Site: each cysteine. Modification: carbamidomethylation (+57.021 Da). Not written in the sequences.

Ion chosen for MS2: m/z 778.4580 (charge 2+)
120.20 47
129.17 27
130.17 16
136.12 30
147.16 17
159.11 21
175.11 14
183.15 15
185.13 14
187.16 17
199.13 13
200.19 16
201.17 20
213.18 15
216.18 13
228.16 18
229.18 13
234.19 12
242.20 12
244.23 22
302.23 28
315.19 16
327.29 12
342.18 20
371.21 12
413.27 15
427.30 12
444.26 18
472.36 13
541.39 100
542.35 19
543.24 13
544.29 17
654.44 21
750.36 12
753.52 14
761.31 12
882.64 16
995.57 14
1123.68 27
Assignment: ATFLGALEVLPPLSK, firm
Modified residues: none | Calculated mass: 1554.9021 Da | Precursor mass error: -0.4 ppm | Bond coverage: 9 of 14 | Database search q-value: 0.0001 | From protein: Exocyst complex component 2 (A0A913YC13) | Location: 872-886 | Residues whose order the peaks leave open: A1-L4, G5-A6, P12-L13
Explained peaks:
120.20: F immonium
129.17: y1-H2O
147.16: y1
216.18: y2-H2O
234.19: y2
302.23: b3-H2O
427.30: y4-NH3
444.26: y4
472.36: b5-H2O
541.39: y5
542.35: y5 13C
654.44: y6
753.52: y7
882.64: y8
995.57: y9
1123.68: y11

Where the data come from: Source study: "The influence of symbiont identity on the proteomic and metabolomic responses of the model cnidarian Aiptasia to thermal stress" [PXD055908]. Species sampled: Exaiptasia diaphana. The study asks how the identity of the dinoflagellate symbiont (native Breviolum minutum versus non-native Symbiodinium microadriaticum or Durusdinium trenchii) shapes the host proteome and metabolome response of the anemone Aiptasia to heat stress. Inoculated anemones were kept at control temperature or ramped to 32 °C, with 5 replicate jars per symbiont and temperature, and the host fraction was analysed. Recorded for this sample: material: host tissue fraction (symbionts removed). Digest: trypsin. The instrument was Orbitrap Fusion Lumos, and the fragmentation method was HCD. MS2 resolution: low (0.5 m/z tolerance).